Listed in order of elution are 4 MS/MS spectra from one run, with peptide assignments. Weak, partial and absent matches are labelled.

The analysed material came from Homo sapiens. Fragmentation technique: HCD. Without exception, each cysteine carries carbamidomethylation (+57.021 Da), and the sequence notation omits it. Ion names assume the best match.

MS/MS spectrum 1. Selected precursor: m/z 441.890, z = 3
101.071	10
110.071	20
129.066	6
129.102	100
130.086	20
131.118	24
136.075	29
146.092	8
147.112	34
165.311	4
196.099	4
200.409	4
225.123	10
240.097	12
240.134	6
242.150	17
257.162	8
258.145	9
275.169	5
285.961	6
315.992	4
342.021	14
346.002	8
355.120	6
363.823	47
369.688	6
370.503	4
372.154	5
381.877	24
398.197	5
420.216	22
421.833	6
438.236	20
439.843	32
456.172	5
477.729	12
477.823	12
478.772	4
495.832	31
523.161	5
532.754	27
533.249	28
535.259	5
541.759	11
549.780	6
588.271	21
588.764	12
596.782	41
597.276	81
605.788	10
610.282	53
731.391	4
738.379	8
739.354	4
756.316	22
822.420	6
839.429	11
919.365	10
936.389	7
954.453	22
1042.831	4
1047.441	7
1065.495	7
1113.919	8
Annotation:
147.112  y1
275.169  y2
438.236  y3
610.282  y5
738.379  y6
369.688  y6(2+)
839.429  y7
420.216  y7(2+)
954.453  y8
477.729  y8(2+)
541.759  y9(2+)
605.788  y10(2+)
242.150  b2
129.102  y1-18
130.086  y1-17
257.162  y2-18
258.145  y2-17
532.754  y9-18(2+)
533.249  y9-17(2+)
596.782  y10-18(2+)
597.276  y10-17(2+)
225.123  b2-17
101.071  Imm-Q
136.075  Imm-Y
Rank 1: IQQDTKGDYQK
P(correct): 99%
Other contenders: n/a
Modifications: none

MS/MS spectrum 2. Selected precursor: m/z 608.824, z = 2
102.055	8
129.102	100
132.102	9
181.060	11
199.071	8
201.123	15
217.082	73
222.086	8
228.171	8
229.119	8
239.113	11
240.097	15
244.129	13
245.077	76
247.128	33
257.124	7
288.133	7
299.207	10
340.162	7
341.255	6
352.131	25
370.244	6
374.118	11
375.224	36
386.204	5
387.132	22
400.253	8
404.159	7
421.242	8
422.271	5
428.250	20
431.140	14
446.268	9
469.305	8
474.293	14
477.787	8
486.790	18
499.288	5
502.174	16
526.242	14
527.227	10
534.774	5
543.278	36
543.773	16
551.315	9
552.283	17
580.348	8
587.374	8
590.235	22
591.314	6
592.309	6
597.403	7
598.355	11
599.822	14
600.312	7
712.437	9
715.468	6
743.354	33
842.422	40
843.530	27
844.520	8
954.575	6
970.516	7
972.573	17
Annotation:
132.102  y1
247.128  y2
375.224  y3
474.293  y4
587.374  y5
715.468  y6
843.530  y8
422.271  y8(2+)
972.573  y9
486.790  y9(2+)
551.315  y10(2+)
245.077  b2
374.118  b3
431.140  b4
502.174  b5
743.354  b7
842.422  b8
970.516  b9
543.278  b10(2+)
229.119  y2-18
954.575  y9-18
477.787  y9-18(2+)
217.082  a2
599.822  precursor-18(2+)
600.312  precursor-17(2+)
228.171  int VK
244.129  int KD
341.255  int KIV
370.244  int GAKI
386.204  int EGAK
102.055  Imm-E
Rank 1: DEEGAKIVKDL
P(correct): 90%
Other contenders: n/a
Modifications: none

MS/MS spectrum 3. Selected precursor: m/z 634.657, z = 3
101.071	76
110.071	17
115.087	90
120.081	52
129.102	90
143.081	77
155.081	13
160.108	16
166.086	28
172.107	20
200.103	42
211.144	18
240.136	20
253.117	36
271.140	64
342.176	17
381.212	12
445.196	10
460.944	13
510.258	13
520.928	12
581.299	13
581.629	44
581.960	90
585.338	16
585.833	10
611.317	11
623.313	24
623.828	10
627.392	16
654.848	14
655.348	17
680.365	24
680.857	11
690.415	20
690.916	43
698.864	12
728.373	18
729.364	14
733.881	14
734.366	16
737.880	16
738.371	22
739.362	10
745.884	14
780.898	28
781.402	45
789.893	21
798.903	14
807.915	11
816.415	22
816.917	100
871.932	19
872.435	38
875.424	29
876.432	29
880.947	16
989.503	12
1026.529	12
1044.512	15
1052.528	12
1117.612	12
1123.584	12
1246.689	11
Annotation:
166.086  y1
253.117  y2
381.212  y3
510.258  y4
738.371  y6
875.424  y7
780.898  y13(2+)
816.415  y14(2+)
143.081  b2
271.140  b3
342.176  b4
728.373  y12-18(2+)
871.932  y15-17(2+)
816.917  b15-17(2+)
115.087  a2
445.196  int SDLE
101.071  Imm-Q
110.071  Imm-H
120.081  Imm-F
781.402  y13(2+) iso1
872.435  y15-17(2+) iso1
876.432  y7 iso1
Rank 1: AAQASDLEKIHLDEKSF
P(correct): 99%
Other contenders: n/a
Modifications: none
Protein match: Transaldolase (TALDO1, P37837)
Protein positions: 278-294

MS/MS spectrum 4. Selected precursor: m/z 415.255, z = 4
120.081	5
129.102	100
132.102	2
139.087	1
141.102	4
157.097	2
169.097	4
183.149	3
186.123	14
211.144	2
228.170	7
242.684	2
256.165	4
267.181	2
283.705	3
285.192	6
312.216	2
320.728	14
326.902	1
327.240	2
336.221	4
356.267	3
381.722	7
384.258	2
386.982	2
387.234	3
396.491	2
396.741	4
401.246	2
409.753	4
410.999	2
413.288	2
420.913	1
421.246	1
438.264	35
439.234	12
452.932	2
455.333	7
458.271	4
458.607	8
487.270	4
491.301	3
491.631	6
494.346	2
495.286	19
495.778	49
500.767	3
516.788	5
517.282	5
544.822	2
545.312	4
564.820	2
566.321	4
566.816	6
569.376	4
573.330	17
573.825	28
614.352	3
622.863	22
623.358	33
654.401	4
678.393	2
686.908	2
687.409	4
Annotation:
132.102  y1
336.221  y6(2+)
409.753  y7(2+)
438.264  y8(2+)
495.778  y9(2+)
545.312  y10(2+)
573.825  y11(2+)
623.358  y12(2+)
687.409  y13(2+)
458.607  y13(3+)
491.631  y14(3+)
186.123  b2
285.192  b3
413.288  b4
569.376  b6
654.401  y6-17
401.246  y7-17(2+)
487.270  y9-17(2+)
169.097  b2-17
267.181  b3-18
494.346  b5-18
410.999  precursor-17(4+)
129.102  int VG-28
157.097  int VG
228.170  int KV
256.165  int VGV
327.240  int VKV
356.267  int KVK
384.258  int VKVG
455.333  int KVKV
120.081  Imm-F
Rank 1: GKVKVGVN[+0.9840]GFGRIGRL
P(correct): 50%
Other contenders: GKVKVGVNGFGRIGRL picked at isotope +1 - 40%
The extra dalton could be deamidation or an isotope peak.
Protein match: Glyceraldehyde-3-phosphate dehydrogenase (GAPDH, P04406)
Protein positions: 2-17